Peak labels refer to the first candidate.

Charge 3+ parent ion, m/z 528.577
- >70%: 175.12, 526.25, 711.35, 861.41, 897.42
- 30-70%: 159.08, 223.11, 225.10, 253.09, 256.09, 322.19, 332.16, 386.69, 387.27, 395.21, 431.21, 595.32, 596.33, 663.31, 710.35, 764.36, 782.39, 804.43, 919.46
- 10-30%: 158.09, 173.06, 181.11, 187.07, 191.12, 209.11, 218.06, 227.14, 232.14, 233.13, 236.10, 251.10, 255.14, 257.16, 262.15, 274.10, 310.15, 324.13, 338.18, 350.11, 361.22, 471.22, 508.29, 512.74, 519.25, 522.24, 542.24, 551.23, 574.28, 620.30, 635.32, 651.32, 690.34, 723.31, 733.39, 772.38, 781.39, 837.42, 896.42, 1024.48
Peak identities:
| m/z | ion |
|---|---|
| 158.09 | y_1-NH3 |
| 175.12 | y_1 |
| 232.14 | y_2 |
| 310.15 | b_3 |
| 332.16 | y_5²⁺ |
| 395.21 | y_3 |
| 431.21 | y_7²⁺ |
| 471.22 | y_11³⁺ |
| 512.74 | y_8²⁺ |
| 526.25 | y_4 |
| 542.24 | b_5-H2O |
| 551.23 | HSYY internal |
| 663.31 | y_5 |
| 723.31 | b_6 |
| 764.36 | y_6 |
| 861.41 | y_7 |
| 1024.48 | y_8 |
Match: TAHSYYPTHMYGR
Match probability: 99%
PTMs: none | Chemical formula: C71H98N20O20S | Intensity explained: 33% | Cleavages seen: 10 of 12 | Observed mass: 1582.709 Da

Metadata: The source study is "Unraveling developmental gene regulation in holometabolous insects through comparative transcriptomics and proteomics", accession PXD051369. This one is from Bombyx mori. Recorded for this sample: material: whole animal; time: egg, freshly laid (white); stage: egg. The protease here was trypsin. Instrument and fragmentation method: Orbitrap Exploris 480, HCD.